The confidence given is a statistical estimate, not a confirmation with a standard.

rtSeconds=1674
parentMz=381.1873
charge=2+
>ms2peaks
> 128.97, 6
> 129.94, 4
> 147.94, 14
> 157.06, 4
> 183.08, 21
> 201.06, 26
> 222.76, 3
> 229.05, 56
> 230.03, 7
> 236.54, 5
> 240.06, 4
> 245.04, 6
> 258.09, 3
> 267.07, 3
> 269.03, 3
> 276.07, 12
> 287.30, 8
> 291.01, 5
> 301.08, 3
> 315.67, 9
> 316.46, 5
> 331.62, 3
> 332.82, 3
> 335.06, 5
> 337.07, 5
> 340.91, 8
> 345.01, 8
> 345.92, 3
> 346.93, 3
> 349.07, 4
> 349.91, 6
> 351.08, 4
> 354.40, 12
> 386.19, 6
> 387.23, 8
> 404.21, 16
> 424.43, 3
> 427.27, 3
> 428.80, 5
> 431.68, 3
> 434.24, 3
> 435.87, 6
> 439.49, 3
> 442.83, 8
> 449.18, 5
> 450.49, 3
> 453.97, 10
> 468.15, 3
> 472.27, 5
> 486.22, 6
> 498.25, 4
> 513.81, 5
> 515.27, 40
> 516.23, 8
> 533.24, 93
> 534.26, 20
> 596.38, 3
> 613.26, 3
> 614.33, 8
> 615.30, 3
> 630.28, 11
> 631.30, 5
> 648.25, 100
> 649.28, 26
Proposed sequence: LDTVNAE
Certainty: long shot, 30%
Runners-up: LDASQVE (long shot, 25%); something else (toss-up, 45%)
Observed mass: 760.360 Da
Assigned peaks for the first candidate:
147.94	y1
201.06	a2 or y2-H2O
229.05	b2
515.27	a5 or y5-H2O
533.24	y5
534.26	y5 M+1
614.33	b6
615.30	b6 M+1
630.28	y6-H2O
648.25	y6
649.28	y6 M+1

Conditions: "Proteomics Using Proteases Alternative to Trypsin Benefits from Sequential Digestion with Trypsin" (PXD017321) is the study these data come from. Organism: Schizosaccharomyces pombe OY26. The study compares proteases alternative to trypsin (elastase, AspN, GluC, chymotrypsin, proteinase K), alone or in sequential digestion with trypsin, for protein identification and sequence coverage in fission yeast whole cell lysates. The runs deposited here are replicate digests of one lysate with AspN or GluC. Sample conditions: strain: oy26; material: whole cell lysate; extract: in-gel digest with GluC. The enzyme used for digestion was Glu-C. Acquired on LTQ Orbitrap Elite with CID. Fragments were measured at unit resolution, so match them within 0.5 m/z.